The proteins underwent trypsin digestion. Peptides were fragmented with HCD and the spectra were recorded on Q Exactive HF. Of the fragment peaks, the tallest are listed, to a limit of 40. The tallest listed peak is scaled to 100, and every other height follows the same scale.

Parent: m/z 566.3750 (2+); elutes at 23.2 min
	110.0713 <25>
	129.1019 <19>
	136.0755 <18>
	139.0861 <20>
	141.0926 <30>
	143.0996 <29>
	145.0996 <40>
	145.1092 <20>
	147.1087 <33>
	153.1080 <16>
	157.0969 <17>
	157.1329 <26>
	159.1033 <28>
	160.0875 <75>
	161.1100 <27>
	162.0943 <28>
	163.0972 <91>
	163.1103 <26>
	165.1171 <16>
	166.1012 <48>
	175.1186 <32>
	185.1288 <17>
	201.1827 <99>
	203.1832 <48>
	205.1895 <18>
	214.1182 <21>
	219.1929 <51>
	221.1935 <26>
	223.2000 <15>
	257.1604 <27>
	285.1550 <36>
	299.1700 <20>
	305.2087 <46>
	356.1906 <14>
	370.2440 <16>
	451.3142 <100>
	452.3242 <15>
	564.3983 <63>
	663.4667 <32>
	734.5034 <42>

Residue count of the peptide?
9 amino acid residues.

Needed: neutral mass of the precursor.
Result 1130.735 Da; calc: (m/z − 1.00728) × 2.

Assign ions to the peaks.
451.3142: y1 | 564.3983: y2 | 663.4667: y3 | 734.5034: y4 | 185.1288: b2 | 299.1700: b4 | 157.1329: a2 | 214.1182: internal-GGV | 285.1550: internal-AGGV | 305.2087: tag ion

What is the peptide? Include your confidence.
LAGGVAVIK[+304.2054]
Estimated confidence: confident

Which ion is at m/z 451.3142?
The identity of the m/z 451.3142 peak is y1: the last residue (K), charge 1+.

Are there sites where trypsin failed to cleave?
The peptide contains none.

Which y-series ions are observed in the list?
y1, y2, y3 and y4.

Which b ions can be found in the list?
b2 and b4.